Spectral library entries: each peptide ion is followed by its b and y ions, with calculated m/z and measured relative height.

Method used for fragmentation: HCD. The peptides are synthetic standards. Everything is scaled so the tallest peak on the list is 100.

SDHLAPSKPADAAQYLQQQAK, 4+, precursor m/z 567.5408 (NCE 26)
[147.113, 9] <y1>
[203.066, 2] <b2>
[218.150, 7] <y2>
[237.637, 1] <y4++>
[301.666, 4] <y5++>
[340.125, 11] <b3>
[346.208, 8] <y3>
[358.208, 11] <y6++>
[397.532, 3] <b12+++>
[421.211, 5] <b13+++>
[439.740, 9] <y7++>
[453.209, 20] <b4>
[463.897, 4] <b14+++>
[474.267, 29] <y4>
[503.769, 3] <y8++>
[518.251, 3] <b15+++>
[524.246, 63] <b5>
[560.275, 12] <b11++>
[595.794, 51] <b12++>
[602.326, 95] <y5>
[621.299, 2] <b6>
[631.312, 51] <b13++>
[632.320, 13] <y11++>
[641.318, 4] <b18+++>
[684.004, 1] <b19+++>
[695.341, 100] <b14++>
[708.331, 4] <b7>
[715.410, 58] <y6>
[776.873, 42] <b15++>
[833.415, 6] <b16++>
[836.426, 4] <b8>
[878.473, 46] <y7>
[933.479, 1] <b9>
[1006.532, 4] <y8>
[1261.617, 3] <b13>
[1389.676, 2] <b14>

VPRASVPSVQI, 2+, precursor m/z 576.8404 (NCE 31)
[132.102, 11] <y1>
[197.128, 20] <b2>
[260.160, 26] <y2>
[305.687, 2] <b6++>
[353.230, 3] <b3>
[354.214, 10] <b7++>
[359.229, 4] <y3>
[397.730, 13] <b8++>
[424.267, 9] <b4>
[446.261, 4] <y4>
[447.264, 10] <b9++>
[511.299, 24] <b5>
[543.314, 15] <y5>
[610.367, 90] <b6>
[794.452, 83] <b8>
[893.520, 100] <b9>
[1021.579, 20] <b10>

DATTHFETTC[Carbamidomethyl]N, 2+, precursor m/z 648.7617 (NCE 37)
[133.061, 100] <y1>
[187.071, 25] <b2>
[288.119, 5] <b3>
[293.091, 74] <y2>
[394.139, 7] <y3>
[526.226, 65] <b5>
[673.294, 50] <b6>
[802.337, 52] <b7>
[903.384, 16] <b8>
[1004.432, 4] <b9>

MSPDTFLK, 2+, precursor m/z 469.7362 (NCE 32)
[147.113, 12] <y1>
[219.080, 29] <b2>
[260.197, 8] <y2>
[360.700, 100] <y6++>
[404.216, 4] <y7++>
[407.265, 7] <y3>
[508.313, 24] <y4>
[623.340, 28] <y5>
[720.393, 90] <y6>
[807.425, 31] <y7>

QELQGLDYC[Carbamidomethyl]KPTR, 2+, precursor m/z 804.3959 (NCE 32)
[175.119, 7] <y1>
[258.108, 41] <b2>
[276.167, 3] <y2>
[371.193, 28] <b3>
[373.219, 50] <y3>
[412.708, 4] <y6++>
[501.314, 12] <y4>
[555.274, 9] <y9++>
[619.303, 11] <y10++>
[661.345, 15] <y5>
[675.845, 18] <y11++>
[740.367, 5] <y12++>
[784.384, 3] <b7>
[824.408, 56] <y6>
[939.435, 54] <y7>
[1052.519, 20] <y8>
[1109.541, 100] <y9>
[1237.599, 36] <y10>
[1350.683, 35] <y11>
[1479.726, 4] <y12>

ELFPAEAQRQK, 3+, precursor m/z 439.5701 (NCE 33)
[147.113, 33] <y1>
[216.140, 5] <y3++>
[243.134, 7] <b2>
[315.688, 6] <y5++>
[380.209, 9] <y6++>
[415.728, 22] <y7++>
[431.272, 7] <y3>
[464.254, 100] <y8++>
[537.788, 13] <y9++>
[559.331, 10] <y4>
[630.368, 32] <y5>
[759.411, 41] <y6>
[830.448, 49] <y7>
[927.501, 7] <y8>

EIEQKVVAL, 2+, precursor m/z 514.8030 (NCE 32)
[132.102, 100] <y1>
[203.139, 92] <y2>
[243.134, 19] <b2>
[302.207, 4] <y3>
[364.203, 1] <b6++>
[372.177, 3] <b3>
[401.276, 1] <y4>
[449.256, 6] <b8++>
[500.235, 6] <b4>
[529.371, 19] <y5>
[628.330, 9] <b5>
[657.429, 11] <y6>
[727.398, 31] <b6>
[786.472, 22] <y7>
[826.467, 17] <b7>
[897.504, 7] <b8>

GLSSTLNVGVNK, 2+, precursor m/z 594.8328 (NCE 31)
[147.113, 23] <y1>
[171.113, 83] <b2>
[258.145, 31] <b3>
[261.156, 61] <y2>
[345.177, 3] <b4>
[360.224, 15] <y3>
[372.224, 2] <y7++>
[417.246, 85] <y4>
[422.748, 2] <y8++>
[446.225, 6] <b5>
[466.264, 5] <y9++>
[509.780, 5] <y10++>
[516.314, 45] <y5>
[559.309, 3] <b6>
[630.357, 84] <y6>
[743.441, 100] <y7>
[844.489, 73] <y8>
[931.521, 56] <y9>
[1018.553, 87] <y10>